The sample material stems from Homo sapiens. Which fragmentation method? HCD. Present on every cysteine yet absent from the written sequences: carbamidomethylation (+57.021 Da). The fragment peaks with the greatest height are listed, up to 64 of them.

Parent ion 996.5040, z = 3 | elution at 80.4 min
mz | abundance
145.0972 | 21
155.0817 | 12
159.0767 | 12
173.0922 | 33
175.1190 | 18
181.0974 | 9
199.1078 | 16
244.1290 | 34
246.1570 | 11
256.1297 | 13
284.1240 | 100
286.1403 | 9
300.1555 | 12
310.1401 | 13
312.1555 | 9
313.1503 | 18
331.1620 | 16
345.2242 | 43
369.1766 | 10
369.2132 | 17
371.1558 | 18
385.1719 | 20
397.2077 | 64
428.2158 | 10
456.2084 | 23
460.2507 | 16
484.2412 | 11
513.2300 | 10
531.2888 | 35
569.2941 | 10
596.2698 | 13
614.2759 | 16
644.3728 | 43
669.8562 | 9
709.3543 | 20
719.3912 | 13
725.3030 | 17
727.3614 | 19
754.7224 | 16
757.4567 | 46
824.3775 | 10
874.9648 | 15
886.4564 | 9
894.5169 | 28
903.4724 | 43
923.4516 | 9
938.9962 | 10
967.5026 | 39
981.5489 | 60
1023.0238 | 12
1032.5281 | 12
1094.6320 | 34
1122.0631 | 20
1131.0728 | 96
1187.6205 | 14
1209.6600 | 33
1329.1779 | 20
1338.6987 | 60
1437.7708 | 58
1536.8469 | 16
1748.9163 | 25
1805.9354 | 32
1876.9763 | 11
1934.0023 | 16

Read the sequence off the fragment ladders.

The precursor at m/z 996.5040, charge 3+, has a neutral mass of 2986.490 Da.

Starting from water plus a proton (19.018), the y series reads from the C-terminus:
y1 175.1190: +156.1012 = R
y2 246.1570: +71.0380 = A
y3 345.2242: +99.0672 = V
y4 460.2507: +115.0265 = D
y5 531.2888: +71.0381 = A
y6 644.3728: +113.0840 = L/I
y7 757.4567: +113.0839 = L/I
y8 894.5169: +137.0602 = H
y9 981.5489: +87.0320 = S
y10 1094.6320: +113.0831 = L/I
y11 1209.6600: +115.0280 = D
y12 1338.6987: +129.0387 = E
y13 1437.7708: +99.0721 = V
y14 1536.8469: +99.0761 = V
y16 1748.9163: +212.0694 = a gap, perhaps D + P
y17 1805.9354: +57.0191 = G
y18 1876.9763: +71.0409 = A
y19 1934.0023: +57.0260 = G
Delta (MH+ - last y): 1053.50 = a gap that this step does not resolve

In the b series, reading runs from the N-terminus and begins at a proton (1.007):
b2 173.0922: +172.0849 = a gap, perhaps A + T
b3 244.1290: +71.0368 = A
b4 331.1620: +87.0330 = S
b5 428.2158: +97.0538 = P
b? 614.2759: +186.0601 = a gap, perhaps W, or A + D, or E + G
b? 727.3614: +113.0855 = L/I

Joining the ladders at b 727.3614 and y 1934.0023: 327.14 = a gap that this step does not resolve

So far the sequence reads (172.0849 Da)ASP(186.0601 Da)L(327.14 Da)GAG(212.0694 Da)VVEDLSHLLADVAR, with masses in place of the unread parts. Each L may be isoleucine.

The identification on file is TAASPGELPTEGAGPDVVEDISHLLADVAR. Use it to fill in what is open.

Gap 172.0849 -> TA (172.085)
Gap 186.0601 -> GE (186.064)
Gap 327.14 -> PTE (327.143)
Gap 212.0694 -> PD (212.080)
Calculated mass 2986.488 Da; observed 2986.490 Da.

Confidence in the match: 99%
Marked peaks:
a(2)	145.0972
b(2)-H2O	155.0817
AS internal	159.0767
b(2)	173.0922
y(1)	175.1190
PT-H2O internal	181.0974
PT internal	199.1078
b(3)	244.1290
y(2)	246.1570
ASP internal	256.1297
PGE internal	284.1240
ADV internal	286.1403
GEL internal	300.1555
PDV internal	312.1555
b(4)-H2O	313.1503
b(4)	331.1620
y(3)	345.2242
GPDV internal	369.1766
SPGE internal	371.1558
PTEG internal	385.1719
PGEL internal	397.2077
b(5)	428.2158
PTEGA internal	456.2084
y(4)	460.2507
PTEGAG internal	513.2300
y(5)	531.2888
b(7)-H2O	596.2698
b(7)	614.2759
y(6)	644.3728
y(12)²⁺	669.8562
b(8)-H2O	709.3543
y(13)²⁺	719.3912
b(8)	727.3614
y(7)	757.4567
y(16)²⁺	874.9648
y(8)	894.5169
y(17)²⁺	903.4724
y(18)²⁺	938.9962
y(19)²⁺	967.5026
y(9)	981.5489
y(20)-H2O²⁺	1023.0238
y(10)	1094.6320
y(22)-H2O²⁺	1122.0631
y(22)²⁺	1131.0728
y(23)²⁺	1187.6205
y(11)	1209.6600
y(26)²⁺	1329.1779
y(12)	1338.6987
y(13)	1437.7708
y(14)	1536.8469
y(16)	1748.9163
y(17)	1805.9354
y(18)	1876.9763
y(19)	1934.0023